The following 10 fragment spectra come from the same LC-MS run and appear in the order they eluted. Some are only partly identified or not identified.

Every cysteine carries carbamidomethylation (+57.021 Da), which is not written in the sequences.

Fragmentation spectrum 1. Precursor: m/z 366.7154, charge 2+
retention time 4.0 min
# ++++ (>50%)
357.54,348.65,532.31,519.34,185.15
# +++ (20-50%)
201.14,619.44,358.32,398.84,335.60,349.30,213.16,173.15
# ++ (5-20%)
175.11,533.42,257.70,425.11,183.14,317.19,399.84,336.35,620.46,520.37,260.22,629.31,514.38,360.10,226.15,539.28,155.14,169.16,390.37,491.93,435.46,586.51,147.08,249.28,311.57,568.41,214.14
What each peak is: 147.08 = y1+ +K; 317.19 = y3+ +GL; 532.31 = y5+ +SQ; 619.44 = y6+ +S; 201.14 = b2+ +LS; 514.38 = y5-H2O+; 257.70 = y5-H2O++; 183.14 = b2-H2O+; 568.41 = b6-H2O+; 173.15 = a2+; 260.22 = y2+ or a3+; 357.54 = p-H2O++; 533.42 = y5+ iso1; 620.46 = y6+ iso1
Best match: LSSQGLK, probability 85%; else something unlisted, probability 15%
Formula: C31H57N9O11
Bond coverage: 4 of 6
Measured neutral mass: 731.416 Da

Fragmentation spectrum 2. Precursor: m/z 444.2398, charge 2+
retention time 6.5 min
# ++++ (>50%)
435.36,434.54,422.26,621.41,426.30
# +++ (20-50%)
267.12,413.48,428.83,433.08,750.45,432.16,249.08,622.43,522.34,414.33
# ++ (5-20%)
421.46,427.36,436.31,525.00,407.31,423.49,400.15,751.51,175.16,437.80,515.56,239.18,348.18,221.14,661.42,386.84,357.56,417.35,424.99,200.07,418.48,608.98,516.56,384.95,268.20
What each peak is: 175.16 = y1+ +R; 522.34 = y4+ +TVF; 621.41 = y5+ +V; 750.45 = y6+ +E; 267.12 = b2+ +HE; 249.08 = b2-H2O+; 348.18 = b3-H2O+; 239.18 = a2+; 435.36 = p-H2O++; 622.43 = y5+ iso1; 751.51 = y6+ iso1
Best match: HEVTVFR, probability 90%
Formula: C40H62N12O11
Bond coverage: 4 of 6
Species: Trypanosoma brucei
Measured neutral mass: 886.465 Da

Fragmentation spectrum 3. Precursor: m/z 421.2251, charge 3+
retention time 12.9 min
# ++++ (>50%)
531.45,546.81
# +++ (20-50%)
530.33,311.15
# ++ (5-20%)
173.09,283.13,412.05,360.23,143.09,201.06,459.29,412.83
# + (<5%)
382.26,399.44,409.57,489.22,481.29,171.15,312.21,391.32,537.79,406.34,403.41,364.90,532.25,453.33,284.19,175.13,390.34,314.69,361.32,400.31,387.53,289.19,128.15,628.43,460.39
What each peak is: no ion series assigned
Best match: unassigned
Measured neutral mass: 1260.653 Da

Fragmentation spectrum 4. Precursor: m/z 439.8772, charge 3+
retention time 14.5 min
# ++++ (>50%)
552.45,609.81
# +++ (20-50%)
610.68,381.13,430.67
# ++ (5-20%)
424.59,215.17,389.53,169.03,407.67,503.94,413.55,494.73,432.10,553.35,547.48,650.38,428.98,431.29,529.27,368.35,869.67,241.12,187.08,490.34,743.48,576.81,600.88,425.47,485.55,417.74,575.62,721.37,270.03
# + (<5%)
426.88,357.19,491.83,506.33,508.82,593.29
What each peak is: 490.34 = y3+ +EWR; 381.13 = y5++ +RD; 430.67 = y6++ +V; 494.73 = y7++ +Q; 552.45 = y8++ +D; 609.81 = y9++ +D; 215.17 = b2+ +VD; 357.19 = b6++; 600.88 = y9-H2O++; 187.08 = a2+
Best match: VDDQVRDEWR, probability 99%
Formula: C55H84N18O20
Bond coverage: 7 of 9
Species: Trypanosoma brucei
Measured neutral mass: 1316.610 Da

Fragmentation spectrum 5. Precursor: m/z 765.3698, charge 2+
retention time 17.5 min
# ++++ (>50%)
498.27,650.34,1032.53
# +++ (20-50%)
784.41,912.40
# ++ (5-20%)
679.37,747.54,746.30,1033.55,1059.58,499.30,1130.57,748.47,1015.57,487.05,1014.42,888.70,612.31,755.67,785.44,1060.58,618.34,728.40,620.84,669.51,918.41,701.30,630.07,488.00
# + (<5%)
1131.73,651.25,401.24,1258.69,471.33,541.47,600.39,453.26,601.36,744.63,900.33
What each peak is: 401.24 = y3+ +EPR; 498.27 = y4+ +P; 900.33 = y7+ +CEL; 1032.53 = b9+; 1258.69 = b11+ +PE; 612.31 = b6-H2O+; 1014.42 = b9-H2O+; 1015.57 = b9-NH3+; 499.30 = y4+ iso1; 1033.55 = b9+ iso1
Best match: [Acetyl]-SGRLSSCELPEPR, probability 65%; else something unlisted, probability 35%
Measured neutral mass: 1528.725 Da

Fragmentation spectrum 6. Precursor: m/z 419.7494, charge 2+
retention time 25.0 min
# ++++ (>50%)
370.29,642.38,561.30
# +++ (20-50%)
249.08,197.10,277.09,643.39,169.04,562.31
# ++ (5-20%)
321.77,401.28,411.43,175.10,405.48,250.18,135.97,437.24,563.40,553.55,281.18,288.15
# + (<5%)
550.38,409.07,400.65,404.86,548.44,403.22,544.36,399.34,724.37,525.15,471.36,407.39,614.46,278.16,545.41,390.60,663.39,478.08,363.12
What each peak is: 175.10 = y1+ +R; 642.38 = y5+; 321.77 = y5++; 370.29 = y6++ +P; 197.10 = b2+ +VP; 169.04 = a2+; 643.39 = y5+ iso1
Best match: VPPALWR, probability 80%; else something unlisted, probability 20%
Measured neutral mass: 837.484 Da

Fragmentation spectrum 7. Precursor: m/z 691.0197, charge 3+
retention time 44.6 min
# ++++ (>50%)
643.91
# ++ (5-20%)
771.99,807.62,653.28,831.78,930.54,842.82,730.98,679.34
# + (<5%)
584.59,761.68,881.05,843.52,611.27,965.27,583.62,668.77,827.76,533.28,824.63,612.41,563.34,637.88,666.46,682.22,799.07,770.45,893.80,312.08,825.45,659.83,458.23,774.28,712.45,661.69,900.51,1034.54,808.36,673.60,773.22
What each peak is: 611.27 = y5+; 771.99 = y13++; 807.62 = y14++ +A; 842.82 = y15++ +A; 965.27 = y17++ +PF; 643.91 = y17+++; 666.46 = b13++; 730.98 = b14++ +E
Best match: AAPFAAPRPSFSMEPEPLR, probability 75%; else something unlisted, probability 25%
Measured neutral mass: 2070.037 Da

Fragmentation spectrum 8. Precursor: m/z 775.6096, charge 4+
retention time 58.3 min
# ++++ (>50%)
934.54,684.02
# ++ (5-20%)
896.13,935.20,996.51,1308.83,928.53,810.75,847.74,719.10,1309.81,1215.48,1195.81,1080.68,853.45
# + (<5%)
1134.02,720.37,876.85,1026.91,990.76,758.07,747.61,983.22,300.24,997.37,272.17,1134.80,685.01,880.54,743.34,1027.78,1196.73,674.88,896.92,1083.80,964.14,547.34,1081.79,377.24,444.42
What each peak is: 983.22 = y16++; 896.13 = y23+++; 934.54 = y24+++ +D; 996.51 = y25+++ +W; 300.24 = b2+ +LW; 935.20 = b8+; 928.53 = y24-H2O+++ or y24-NH3+++
Best match: LWDGAQYTLSSEHLTTYFSEGSQWHR, probability 85%; else something unlisted, probability 15%
Formula: C140H195N37O44
Bond coverage: 5 of 25
Species: Trypanosoma brucei
Measured neutral mass: 3098.409 Da

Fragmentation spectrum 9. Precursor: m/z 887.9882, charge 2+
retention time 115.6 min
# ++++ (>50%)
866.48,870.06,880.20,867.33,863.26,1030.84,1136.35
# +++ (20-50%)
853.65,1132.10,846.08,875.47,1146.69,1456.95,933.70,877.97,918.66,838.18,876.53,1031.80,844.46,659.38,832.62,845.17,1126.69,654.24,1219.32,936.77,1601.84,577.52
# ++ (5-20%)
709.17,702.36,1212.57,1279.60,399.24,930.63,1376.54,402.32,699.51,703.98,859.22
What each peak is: no ion series assigned
Best match: not identified
Measured neutral mass: 1773.962 Da

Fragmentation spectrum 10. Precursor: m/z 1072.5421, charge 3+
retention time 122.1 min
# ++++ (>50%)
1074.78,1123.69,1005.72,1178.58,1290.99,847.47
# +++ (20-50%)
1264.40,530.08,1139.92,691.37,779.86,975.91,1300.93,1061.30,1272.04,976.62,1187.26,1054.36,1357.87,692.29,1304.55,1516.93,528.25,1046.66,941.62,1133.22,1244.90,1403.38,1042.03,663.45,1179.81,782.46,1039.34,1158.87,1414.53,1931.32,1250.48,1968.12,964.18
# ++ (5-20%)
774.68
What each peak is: no ion series assigned
Best match: unknown
Measured neutral mass: 3214.604 Da

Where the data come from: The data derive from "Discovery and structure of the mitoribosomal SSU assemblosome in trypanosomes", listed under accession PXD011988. Biological source: Trypanosoma brucei brucei TREU927. Sample conditions: strain: TREU927; material: affinity-purified mitoribosomal small subunit assembly intermediate. Protein digestion was performed with trypsin. Instrument = LTQ Orbitrap Elite. Fragments were measured at unit resolution, so match them within 0.5 m/z.